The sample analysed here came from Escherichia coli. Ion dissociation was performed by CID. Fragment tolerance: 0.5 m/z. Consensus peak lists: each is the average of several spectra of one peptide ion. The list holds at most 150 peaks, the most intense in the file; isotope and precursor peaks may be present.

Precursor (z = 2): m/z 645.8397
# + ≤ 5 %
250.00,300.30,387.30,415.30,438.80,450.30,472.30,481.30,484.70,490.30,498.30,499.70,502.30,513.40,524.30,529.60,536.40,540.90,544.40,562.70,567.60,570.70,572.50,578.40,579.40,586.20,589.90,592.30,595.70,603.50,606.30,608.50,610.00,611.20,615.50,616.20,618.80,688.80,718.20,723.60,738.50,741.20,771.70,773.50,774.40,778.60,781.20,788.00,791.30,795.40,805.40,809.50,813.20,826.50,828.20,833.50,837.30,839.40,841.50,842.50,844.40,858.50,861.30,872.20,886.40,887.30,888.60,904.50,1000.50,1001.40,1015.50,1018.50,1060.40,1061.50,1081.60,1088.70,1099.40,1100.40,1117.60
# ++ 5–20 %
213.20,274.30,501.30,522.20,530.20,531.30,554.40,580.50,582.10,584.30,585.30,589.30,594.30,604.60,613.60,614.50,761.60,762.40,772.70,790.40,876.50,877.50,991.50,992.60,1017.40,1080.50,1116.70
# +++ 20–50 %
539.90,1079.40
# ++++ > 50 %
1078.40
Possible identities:
- LVSDDIM(ox)NLVR: confident
Mods: oxidation on M7
Monoisotopic mass: 1289.6649 Da
Share of listed intensity explained: 54%
Bonds covered: 9 of 10
Source protein: Siroheme synthase (cysG, P0AEA8)
Location: 250-260
Taxon: Escherichia coli
Identified fragments: 213.20 (b2), 274.30 (y2), 300.30 (b3), 415.30 (b4), 501.30 (y4), 530.20 (b5), 539.90 (y9 2+), 589.30 (y10 2+), 761.60 (y6), 790.40 (b7), 791.30 (b7 isotope), 858.50 (y7-H2O), 876.50 (y7), 877.50 (y7 isotope), 886.40 (b8-H2O), 904.50 (b8), 991.50 (y8), 992.60 (y8 isotope), 1000.50 (b9-NH3), 1017.40 (b9), 1018.50 (b9 isotope), 1078.40 (y9), 1079.40 (y9 isotope), 1116.70 (b10), 1117.60 (b10 isotope)